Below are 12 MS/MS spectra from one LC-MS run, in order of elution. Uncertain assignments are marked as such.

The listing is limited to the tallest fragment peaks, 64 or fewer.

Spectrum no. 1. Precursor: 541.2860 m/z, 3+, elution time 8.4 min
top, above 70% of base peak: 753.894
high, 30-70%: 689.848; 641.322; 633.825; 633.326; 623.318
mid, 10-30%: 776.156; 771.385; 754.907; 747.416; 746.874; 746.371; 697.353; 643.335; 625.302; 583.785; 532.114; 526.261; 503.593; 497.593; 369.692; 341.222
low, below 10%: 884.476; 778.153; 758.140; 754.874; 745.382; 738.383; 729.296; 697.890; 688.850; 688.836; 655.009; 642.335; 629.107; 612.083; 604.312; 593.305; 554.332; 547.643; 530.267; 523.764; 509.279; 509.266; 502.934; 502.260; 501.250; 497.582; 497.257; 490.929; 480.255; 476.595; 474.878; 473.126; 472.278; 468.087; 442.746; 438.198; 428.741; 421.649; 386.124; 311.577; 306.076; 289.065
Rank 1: IQVYSRHPPENGKP
Match confidence: 99%
Mass error: -0.7 ppm
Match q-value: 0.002
Protein's organism: Mus musculus
Peak labels:
mz,ion
641.322,y(6)
738.383,y(7)
369.692,y(7)++
754.874,y(13)++
503.593,y(13)+++
341.222,b(3)
747.416,b(6)
884.476,b(7)
442.746,b(7)++
604.312,b(10)++
689.848,b(12)++
753.894,b(13)++
526.261,y(5)-H2O
623.318,y(6)-H2O
746.371,y(13)-NH3++
745.382,b(13)-NH3++
438.198,internal PPEN
746.874,y(13)-NH3++ isotope

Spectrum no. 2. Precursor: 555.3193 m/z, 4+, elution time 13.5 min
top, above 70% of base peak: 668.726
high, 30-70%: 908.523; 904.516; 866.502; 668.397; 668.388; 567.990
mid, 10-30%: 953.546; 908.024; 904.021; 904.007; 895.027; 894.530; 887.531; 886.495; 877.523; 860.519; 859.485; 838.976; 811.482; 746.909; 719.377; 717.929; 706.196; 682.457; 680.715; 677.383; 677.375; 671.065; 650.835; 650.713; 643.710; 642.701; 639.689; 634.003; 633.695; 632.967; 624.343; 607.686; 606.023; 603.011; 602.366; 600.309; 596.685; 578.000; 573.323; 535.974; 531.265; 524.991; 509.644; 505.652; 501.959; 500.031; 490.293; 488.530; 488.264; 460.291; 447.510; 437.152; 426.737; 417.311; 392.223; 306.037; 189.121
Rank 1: SQPVSVKERIDNKRHAALLG
Match confidence: 90%
Mass error: +6.3 ppm
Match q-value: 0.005
Protein's organism: Mus musculus
Peak labels:
mz,ion
189.121,y(2)
490.293,y(9)++
746.909,y(13)++
860.519,y(15)++
904.021,y(16)++
603.011,y(16)+++
953.546,y(17)++
668.388,y(18)+++
639.689,b(17)+++
677.383,b(18)+++
895.027,y(16)-H2O++
668.726,y(18)+++ isotope
904.516,y(16)++ isotope

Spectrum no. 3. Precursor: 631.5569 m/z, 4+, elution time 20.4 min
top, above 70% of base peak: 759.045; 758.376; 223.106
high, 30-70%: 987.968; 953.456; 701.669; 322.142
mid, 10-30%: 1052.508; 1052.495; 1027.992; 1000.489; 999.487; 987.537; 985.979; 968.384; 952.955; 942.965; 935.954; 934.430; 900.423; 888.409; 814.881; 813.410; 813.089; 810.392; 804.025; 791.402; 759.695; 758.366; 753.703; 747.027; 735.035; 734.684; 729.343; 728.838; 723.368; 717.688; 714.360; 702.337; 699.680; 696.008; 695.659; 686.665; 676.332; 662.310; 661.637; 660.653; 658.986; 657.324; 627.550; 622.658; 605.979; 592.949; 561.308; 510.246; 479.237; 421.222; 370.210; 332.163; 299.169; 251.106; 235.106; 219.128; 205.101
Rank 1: SYAVQAKFGDYNKEMHKSGYLS
Match confidence: 90%
Mass error: +3.4 ppm
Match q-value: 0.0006
Protein's organism: Mus musculus
Peak labels:
mz,ion
791.402,y(7)
728.838,y(12)++
814.881,y(14)++
888.409,y(15)++
987.968,y(17)++
658.986,y(17)+++
701.669,y(18)+++
734.684,y(19)+++
758.376,y(20)+++
251.106,b(2)
322.142,b(3)
999.487,b(17)++
695.659,b(18)+++
223.106,a(2)
370.210,internal AVQA
729.343,y(12)++ isotope

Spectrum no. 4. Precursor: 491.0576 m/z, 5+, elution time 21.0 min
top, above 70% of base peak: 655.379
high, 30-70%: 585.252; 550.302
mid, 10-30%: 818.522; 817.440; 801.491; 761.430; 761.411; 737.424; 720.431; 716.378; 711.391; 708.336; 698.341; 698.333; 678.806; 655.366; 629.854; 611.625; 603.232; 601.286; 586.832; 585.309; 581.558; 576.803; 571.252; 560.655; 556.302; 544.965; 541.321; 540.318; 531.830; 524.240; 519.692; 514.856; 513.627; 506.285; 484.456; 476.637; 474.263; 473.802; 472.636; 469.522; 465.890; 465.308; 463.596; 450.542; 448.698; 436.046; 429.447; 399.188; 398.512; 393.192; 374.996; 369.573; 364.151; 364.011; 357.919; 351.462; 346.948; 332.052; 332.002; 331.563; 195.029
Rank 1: [+42.0106]-SDKPDLSEVETFDKSKLKKTN
Match confidence: 90%
Mass error: -1.0 ppm
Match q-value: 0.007
Peak labels:
mz,ion
818.522,y(7)
473.802,y(8)++
655.379,y(11)++
556.302,y(14)+++
585.309,y(15)+++
585.252,b(5)
698.333,b(6)
393.192,b(7)++
801.491,y(7)-NH3
711.391,y(12)-NH3++
448.698,b(8)-H2O++
364.151,internal TFD

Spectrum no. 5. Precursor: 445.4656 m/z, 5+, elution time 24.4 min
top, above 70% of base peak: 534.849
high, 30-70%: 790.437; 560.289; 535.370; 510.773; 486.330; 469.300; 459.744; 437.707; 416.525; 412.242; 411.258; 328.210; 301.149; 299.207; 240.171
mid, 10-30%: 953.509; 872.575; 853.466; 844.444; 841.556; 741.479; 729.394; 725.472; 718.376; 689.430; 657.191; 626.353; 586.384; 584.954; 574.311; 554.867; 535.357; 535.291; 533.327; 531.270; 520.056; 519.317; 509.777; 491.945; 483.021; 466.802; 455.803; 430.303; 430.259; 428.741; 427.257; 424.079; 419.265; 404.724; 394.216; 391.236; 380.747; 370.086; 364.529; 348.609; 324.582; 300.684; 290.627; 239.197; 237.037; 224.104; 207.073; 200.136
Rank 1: KDGKIFYTTTPVKKWKAVL
Match confidence: 90%
Mass error: +4.0 ppm
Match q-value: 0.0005
Protein's organism: Mus musculus
Peak labels:
mz,ion
430.303,y(4)
872.575,y(7)
486.330,y(8)++
534.849,y(9)++
301.149,b(3)
953.509,b(8)

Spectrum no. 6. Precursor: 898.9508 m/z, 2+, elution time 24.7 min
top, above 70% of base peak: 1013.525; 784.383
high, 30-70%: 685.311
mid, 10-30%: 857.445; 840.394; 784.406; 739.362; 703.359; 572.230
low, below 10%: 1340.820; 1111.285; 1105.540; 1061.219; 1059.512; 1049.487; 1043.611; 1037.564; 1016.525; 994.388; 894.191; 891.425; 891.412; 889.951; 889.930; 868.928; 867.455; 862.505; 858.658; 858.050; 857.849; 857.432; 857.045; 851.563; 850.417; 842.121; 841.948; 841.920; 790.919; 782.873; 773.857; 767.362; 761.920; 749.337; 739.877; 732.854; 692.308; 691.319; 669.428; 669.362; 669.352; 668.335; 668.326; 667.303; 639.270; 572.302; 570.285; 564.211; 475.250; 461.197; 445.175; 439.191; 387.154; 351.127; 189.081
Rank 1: DPSSGQLVPGGVVEEAKQ
Match confidence: 90%
Mass error: -4.5 ppm
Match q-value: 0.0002
Protein's organism: Mus musculus
Peak labels:
mz,ion
475.250,y(4)
703.359,y(6)
1013.525,y(10)
387.154,b(4)
572.230,b(6)
685.311,b(7)
784.383,b(8)
667.303,b(7)-H2O
767.362,b(8)-NH3
889.951,p-H2O++
570.285,internal PSSGQL

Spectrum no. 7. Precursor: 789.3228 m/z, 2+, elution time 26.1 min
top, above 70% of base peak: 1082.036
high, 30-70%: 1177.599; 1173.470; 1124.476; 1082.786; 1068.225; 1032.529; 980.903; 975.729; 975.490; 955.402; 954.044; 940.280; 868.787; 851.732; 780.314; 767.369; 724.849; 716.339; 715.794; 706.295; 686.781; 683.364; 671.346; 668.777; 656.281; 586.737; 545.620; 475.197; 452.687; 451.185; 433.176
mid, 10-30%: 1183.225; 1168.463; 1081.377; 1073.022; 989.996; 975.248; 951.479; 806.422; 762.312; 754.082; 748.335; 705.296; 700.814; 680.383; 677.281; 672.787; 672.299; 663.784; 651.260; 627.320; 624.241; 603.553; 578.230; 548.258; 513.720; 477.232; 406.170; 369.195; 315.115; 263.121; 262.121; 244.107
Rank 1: GGFGSSMDSKSSGWGM
Match confidence: 60%
Other possibilities: something unlisted [40%]
Peak labels:
mz,ion
586.737,y(11)++
262.121,b(3)
406.170,b(5)
624.241,b(7)
578.230,y(11)-NH3++
244.107,b(3)-H2O
475.197,b(6)-H2O
1168.463,b(13)-NH3
677.281,b(14)-H2O++
706.295,b(15)-NH3++
780.314,p-H2O++

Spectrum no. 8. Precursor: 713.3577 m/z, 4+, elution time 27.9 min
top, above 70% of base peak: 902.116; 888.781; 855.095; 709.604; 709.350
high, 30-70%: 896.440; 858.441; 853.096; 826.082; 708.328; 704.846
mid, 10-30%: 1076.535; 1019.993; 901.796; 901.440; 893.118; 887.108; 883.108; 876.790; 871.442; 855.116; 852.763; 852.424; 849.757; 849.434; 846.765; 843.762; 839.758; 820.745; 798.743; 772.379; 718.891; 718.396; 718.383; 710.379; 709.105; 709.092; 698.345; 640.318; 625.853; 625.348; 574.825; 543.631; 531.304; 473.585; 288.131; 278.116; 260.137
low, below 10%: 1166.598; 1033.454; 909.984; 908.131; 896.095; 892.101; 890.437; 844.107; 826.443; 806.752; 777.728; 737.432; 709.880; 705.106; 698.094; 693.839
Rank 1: WTSPQVIKETHKPLGDWRYSYMQ
Match confidence: 90%
Mass error: +2.0 ppm
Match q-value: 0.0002
Protein's organism: Mus musculus
Peak labels:
mz,ion
278.116,y(2)
1033.454,y(7)
708.328,y(11)++
772.379,y(12)++
1019.993,y(16)++
1076.535,y(17)++
826.082,y(20)+++
855.095,y(21)+++
888.781,y(22)+++
288.131,b(2)
718.383,b(12)++
858.441,b(21)+++
902.116,b(22)+++
709.880,b(12)-NH3++
260.137,a(2)
709.105,p-NH3++++
718.891,b(12)++ isotope

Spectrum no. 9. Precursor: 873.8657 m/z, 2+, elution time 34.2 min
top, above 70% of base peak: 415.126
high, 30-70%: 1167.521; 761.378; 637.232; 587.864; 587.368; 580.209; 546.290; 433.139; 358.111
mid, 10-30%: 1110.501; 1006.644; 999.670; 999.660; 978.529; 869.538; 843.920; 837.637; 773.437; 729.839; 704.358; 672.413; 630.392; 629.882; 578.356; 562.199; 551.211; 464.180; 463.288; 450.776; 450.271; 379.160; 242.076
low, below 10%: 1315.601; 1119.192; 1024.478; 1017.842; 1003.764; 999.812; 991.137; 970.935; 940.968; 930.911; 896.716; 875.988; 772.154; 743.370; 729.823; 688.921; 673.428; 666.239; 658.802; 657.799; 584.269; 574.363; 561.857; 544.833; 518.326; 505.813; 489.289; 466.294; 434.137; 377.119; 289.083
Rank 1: [+42.0106]-MDSGFGSDFGGTGGGKLD
Match confidence: 90%
Mass error: -2.0 ppm
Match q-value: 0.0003
Protein's organism: Mus musculus
Peak labels:
mz,ion
546.290,y(6)
704.358,y(8)
761.378,y(9)
1110.501,y(12)
1167.521,y(13)
584.269,y(13)++
657.799,y(14)++
729.823,y(16)++
289.083,b(2)
433.139,b(4)
580.209,b(5)
637.232,b(6)
743.370,y(9)-H2O
358.111,b(3)-H2O
415.126,b(4)-H2O
562.199,b(5)-H2O

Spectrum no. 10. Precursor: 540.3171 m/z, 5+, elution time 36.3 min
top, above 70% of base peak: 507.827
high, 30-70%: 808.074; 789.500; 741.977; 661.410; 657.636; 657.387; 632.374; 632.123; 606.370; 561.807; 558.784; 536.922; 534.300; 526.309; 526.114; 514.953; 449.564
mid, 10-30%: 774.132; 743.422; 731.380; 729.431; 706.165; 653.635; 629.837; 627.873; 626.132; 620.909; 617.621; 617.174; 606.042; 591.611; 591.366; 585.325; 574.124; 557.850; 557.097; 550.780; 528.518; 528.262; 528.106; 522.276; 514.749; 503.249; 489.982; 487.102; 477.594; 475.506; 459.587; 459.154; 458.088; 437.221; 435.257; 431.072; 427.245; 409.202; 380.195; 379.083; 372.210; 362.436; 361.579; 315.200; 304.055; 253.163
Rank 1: ATYHRLMDKVELLLPKKLRPLY
Match confidence: 90%
Mass error: -2.7 ppm
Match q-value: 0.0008
Protein's organism: Mus musculus
Peak labels:
mz,ion
661.410,y(5)
789.500,y(6)
507.827,y(8)++
620.909,y(10)++
741.977,y(12)++
526.114,y(21)^5
437.221,b(7)++
558.784,b(9)++
536.922,p-NH3^5

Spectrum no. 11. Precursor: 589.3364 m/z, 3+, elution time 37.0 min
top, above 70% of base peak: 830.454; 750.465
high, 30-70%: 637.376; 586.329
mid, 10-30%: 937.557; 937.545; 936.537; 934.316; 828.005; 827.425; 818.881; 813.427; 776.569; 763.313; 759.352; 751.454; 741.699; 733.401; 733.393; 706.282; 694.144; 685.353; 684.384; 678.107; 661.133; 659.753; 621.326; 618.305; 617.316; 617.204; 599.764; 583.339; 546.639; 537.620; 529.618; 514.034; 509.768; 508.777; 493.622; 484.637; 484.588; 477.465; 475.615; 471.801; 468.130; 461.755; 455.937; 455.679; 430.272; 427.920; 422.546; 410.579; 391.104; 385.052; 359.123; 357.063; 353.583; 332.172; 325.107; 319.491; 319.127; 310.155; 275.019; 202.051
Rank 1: ARLQPALWPFPRSVQ
Match confidence: 90%
Mass error: +4.9 ppm
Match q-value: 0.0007
Protein's organism: Mus musculus
Peak labels:
mz,ion
586.329,y(5)
733.401,y(6)
830.454,y(7)
508.777,y(8)++
637.376,b(6)
750.465,b(7)
936.537,b(8)
813.427,y(7)-NH3
583.339,p-H2O+++
684.384,internal PFPRSV
937.545,b(8) isotope

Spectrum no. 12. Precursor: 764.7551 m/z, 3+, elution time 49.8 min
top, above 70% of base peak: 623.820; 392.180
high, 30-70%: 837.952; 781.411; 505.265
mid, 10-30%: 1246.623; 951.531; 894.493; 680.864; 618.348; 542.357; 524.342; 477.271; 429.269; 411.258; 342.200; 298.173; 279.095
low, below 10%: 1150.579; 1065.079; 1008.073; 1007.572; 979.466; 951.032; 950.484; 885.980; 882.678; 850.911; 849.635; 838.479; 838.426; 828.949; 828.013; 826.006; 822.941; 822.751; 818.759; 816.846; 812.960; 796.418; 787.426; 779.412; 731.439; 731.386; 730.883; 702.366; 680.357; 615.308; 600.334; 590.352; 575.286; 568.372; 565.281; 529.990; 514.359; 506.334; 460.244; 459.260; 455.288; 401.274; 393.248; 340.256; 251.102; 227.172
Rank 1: YDLLILTTIPGLNYRHYQV
Match confidence: 99%
Mass error: +5.3 ppm
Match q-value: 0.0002
Protein's organism: Mus musculus
Peak labels:
mz,ion
702.366,y(5)
979.466,y(7)
575.286,y(9)++
1246.623,y(10)
623.820,y(10)++
680.357,y(11)++
730.883,y(12)++
781.411,y(13)++
837.952,y(14)++
894.493,y(15)++
951.032,y(16)++
1007.572,y(17)++
1065.079,y(18)++
279.095,b(2)
392.180,b(3)
505.265,b(4)
618.348,b(5)
731.439,b(6)
615.308,y(10)-NH3++
828.949,y(14)-H2O++
885.980,y(15)-NH3++
600.334,b(5)-H2O
251.102,a(2)
477.271,a(4)
590.352,a(5)
227.172,internal LL
340.256,internal LLI
342.200,internal DLL
429.269,internal ILTT
455.288,internal DLLI
680.864,y(11)++ isotope
731.386,y(12)++ isotope
951.531,y(16)++ isotope
1008.073,y(17)++ isotope

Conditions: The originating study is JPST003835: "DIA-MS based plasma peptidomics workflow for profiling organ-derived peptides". Taxonomy: Mus musculus. The sample: material: kidney; extract: endogenous peptide extract. The experiment did not involve protease digestion of the sample. Recorded on timsTOF HT.